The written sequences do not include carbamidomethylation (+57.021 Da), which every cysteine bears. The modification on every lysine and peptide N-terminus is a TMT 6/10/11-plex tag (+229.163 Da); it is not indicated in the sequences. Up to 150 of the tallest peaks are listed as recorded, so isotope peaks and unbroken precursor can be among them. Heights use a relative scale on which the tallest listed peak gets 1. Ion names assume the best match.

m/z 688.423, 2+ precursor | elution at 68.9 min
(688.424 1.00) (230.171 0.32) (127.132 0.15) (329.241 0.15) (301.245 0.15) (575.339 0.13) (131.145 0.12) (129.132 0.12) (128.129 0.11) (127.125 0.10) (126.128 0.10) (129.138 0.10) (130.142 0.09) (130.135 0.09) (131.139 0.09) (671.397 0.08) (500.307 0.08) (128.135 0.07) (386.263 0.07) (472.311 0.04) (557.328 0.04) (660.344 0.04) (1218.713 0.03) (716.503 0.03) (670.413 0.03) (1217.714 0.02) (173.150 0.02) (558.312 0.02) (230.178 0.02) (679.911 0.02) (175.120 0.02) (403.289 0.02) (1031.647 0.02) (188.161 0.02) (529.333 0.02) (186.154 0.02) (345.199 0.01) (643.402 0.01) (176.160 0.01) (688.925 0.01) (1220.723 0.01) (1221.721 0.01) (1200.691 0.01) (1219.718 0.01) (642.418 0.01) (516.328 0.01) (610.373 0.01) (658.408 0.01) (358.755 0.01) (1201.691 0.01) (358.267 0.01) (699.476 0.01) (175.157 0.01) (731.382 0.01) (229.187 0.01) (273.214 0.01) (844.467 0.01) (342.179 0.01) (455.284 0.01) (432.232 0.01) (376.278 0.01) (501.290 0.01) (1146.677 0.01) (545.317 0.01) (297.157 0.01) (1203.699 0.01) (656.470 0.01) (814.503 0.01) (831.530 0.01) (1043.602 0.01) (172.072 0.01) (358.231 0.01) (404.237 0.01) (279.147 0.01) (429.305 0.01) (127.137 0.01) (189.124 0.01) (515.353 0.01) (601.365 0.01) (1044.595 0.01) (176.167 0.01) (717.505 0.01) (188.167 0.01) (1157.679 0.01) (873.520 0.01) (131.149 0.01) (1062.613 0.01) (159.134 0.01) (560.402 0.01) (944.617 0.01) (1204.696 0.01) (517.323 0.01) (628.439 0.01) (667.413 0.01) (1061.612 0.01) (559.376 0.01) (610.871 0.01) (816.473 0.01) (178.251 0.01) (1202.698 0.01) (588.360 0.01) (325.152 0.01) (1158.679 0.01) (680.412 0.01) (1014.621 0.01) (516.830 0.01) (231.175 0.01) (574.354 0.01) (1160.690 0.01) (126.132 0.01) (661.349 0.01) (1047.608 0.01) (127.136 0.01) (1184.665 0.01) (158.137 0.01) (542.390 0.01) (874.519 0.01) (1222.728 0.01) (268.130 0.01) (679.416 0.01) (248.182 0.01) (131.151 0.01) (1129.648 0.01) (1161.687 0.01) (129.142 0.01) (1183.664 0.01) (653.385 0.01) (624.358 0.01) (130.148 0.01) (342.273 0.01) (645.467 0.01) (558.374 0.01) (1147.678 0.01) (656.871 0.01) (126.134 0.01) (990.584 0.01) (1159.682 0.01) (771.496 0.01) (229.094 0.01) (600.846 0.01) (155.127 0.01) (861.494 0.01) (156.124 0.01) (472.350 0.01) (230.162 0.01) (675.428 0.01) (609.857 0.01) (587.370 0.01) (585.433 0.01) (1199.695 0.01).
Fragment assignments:
mz,ion
688.424,parent++
230.171,whole tag
127.132,reporter ion
131.145,reporter ion
129.132,reporter ion
128.129,reporter ion
127.125,reporter ion
126.128,reporter ion
129.138,reporter ion
130.142,reporter ion
130.135,reporter ion
131.139,reporter ion
128.135,reporter ion
660.344,b4+
716.503,y4+
679.911,parent-NH3++
175.120,y1+
1031.647,y7+
345.199,b1+
688.925,parent++ M+1
516.328,y7++
358.755,y4++
699.476,y4-NH3+
731.382,b5+
844.467,b6+
432.232,b2+
545.317,b3+
814.503,y5-NH3+
831.530,y5+
404.237,a2+
127.137,reporter ion
515.353,y2-NH3+
601.365,b7++
717.505,y4+ M+1
131.149,reporter ion
944.617,y6+
517.323,a3+
628.439,y3-NH3+
816.473,a6+
680.412,parent-NH3++ M+1
1014.621,y7-NH3+
516.830,y7++ M+1
231.175,whole tag M+1
126.132,reporter ion
661.349,b4+ M+1
127.136,reporter ion
679.416,parent-H2O++
131.151,reporter ion
129.142,reporter ion
130.148,reporter ion
645.467,y3+
126.134,reporter ion
Best candidate: DSLDALKR - 0.90
Modifications: only the fixed ones
Formula: C54[13C]8H108N14[15N]2O18
Calculated mass: 1374.8237 Da
Explained intensity: 68%
Bond coverage: 7 of 7
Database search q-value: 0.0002
Observed mass: 1374.831 Da

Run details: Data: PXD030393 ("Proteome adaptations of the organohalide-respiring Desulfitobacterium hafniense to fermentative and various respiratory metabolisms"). This one is from Desulfitobacterium hafniense DCB-2. Sample conditions: strain: DCB-2; material: cells; extract: OFF-Gel peptide fraction; fraction: 07. Proteins were digested with trypsin. For these measurements the instrument was Orbitrap Fusion Lumos and fragmentation was done by HCD.